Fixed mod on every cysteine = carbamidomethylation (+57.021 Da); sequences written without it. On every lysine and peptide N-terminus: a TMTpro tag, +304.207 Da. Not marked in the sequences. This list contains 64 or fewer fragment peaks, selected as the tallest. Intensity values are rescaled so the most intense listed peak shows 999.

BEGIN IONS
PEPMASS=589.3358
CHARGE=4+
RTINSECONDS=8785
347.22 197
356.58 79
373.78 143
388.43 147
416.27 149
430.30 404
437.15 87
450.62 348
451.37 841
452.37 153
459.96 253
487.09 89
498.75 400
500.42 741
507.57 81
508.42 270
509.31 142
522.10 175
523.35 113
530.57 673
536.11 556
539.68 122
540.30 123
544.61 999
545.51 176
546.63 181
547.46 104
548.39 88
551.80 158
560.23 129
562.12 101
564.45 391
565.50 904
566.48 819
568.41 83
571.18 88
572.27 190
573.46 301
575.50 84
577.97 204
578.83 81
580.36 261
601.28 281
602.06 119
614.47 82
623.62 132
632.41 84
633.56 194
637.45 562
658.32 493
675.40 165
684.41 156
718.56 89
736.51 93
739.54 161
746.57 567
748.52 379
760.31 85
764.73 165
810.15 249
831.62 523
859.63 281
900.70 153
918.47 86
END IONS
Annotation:
451.37 y1
452.37 y1 M+1
551.80 b8++
637.45 y3
684.41 y10++
718.56 a5 or y4-H2O
736.51 y4
746.57 b5
748.52 y11++
810.15 b13++
859.63 b6
Assignment: TGLGLLQDSGLCVVADK, 0.99
Modified residues: only the fixed ones | Theoretical neutral mass: 2353.3172 Da | Error: -1.3 ppm | Share of listed intensity explained: 21% | Bonds covered: 7 of 16 | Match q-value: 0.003 | Protein match: DNA-directed RNA polymerase I subunit RPA2 (POLR1B, Q9H9Y6) | Residues: 443-459 | Protein's organism: Homo sapiens | Neutral mass: 2353.314 Da

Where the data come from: Organism(s): Homo sapiens. Conditions of this sample: strain: HEK293T; material: cell lysate, soluble fraction after heating; treatment: thermal gradient 42-62 °C (PISA). Proteins were proteolysed with trypsin. Instrument: Orbitrap Eclipse; fragmentation: CID. Fragment m/z values are accurate only to about 0.5.